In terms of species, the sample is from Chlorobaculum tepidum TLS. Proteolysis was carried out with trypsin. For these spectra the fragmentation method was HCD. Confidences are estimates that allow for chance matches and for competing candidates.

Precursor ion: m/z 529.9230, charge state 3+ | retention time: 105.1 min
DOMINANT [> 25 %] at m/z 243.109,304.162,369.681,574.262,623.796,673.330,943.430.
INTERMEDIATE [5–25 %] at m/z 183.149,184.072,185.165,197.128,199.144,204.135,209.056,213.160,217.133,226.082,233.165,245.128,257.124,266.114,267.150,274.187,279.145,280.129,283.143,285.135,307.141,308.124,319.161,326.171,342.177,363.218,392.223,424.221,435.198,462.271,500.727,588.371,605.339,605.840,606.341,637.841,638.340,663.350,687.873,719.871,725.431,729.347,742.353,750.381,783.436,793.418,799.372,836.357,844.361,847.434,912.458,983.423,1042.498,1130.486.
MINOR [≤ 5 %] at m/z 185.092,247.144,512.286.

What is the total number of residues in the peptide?
12 residues long.

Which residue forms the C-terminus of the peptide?
Arginine [R].

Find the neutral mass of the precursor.
The expression (m/z − 1.00728) × 3 evaluates to 1586.747 Da.

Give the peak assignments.
y2+ 304.16
y5++ 369.68
y7++ 500.73
y8++ 574.26
y9++ 623.80
y10++ 673.33
b2+ 243.11
b3+ 342.18
y4-H2O++ 279.15
y6-NH3+ 836.36
y7-NH3+ 983.42
y8-NH3+ 1130.49
b2-NH3+ 226.08
b4-NH3+ 424.22
internal VV 199.14
internal VF 247.14
internal DYR 435.20

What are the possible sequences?
NQVVFFDYRDER
ID confidence: 0.99
Other candidates: none close